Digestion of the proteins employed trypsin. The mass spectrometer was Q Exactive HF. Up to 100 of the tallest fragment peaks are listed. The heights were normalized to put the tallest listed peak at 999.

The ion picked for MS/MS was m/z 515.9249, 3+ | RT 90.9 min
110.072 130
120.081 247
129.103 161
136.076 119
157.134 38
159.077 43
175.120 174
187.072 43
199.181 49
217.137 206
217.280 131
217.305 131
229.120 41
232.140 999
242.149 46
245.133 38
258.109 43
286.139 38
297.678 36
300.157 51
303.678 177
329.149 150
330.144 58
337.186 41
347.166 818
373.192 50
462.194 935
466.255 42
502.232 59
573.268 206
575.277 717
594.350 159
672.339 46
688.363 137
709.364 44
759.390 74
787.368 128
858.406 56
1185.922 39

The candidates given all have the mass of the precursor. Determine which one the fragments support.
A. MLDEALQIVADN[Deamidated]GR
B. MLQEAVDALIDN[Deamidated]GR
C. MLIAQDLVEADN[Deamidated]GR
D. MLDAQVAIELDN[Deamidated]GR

B
Matched b and y ions: 6 for A, 14 for B, 6 for C and 6 for D.

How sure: 99%
Peak assignments:
- internal-DA-CO, 159.077
- y1, 175.120
- internal-DA, 187.072
- a2, 217.137
- internal-ID, 229.120
- y2, 232.140
- internal-LQ, 242.149
- b2, 245.133
- internal-QE, 258.109
- internal-AVD, 286.139
- internal-EAV, 300.157
- y3-NH3, 330.144
- y3, 347.166
- b3, 373.192
- y4, 462.194
- b4, 502.232
- b5, 573.268
- y5, 575.277
- b6, 672.339
- y6, 688.363
- y7, 759.390
- b7, 787.368
- b8, 858.406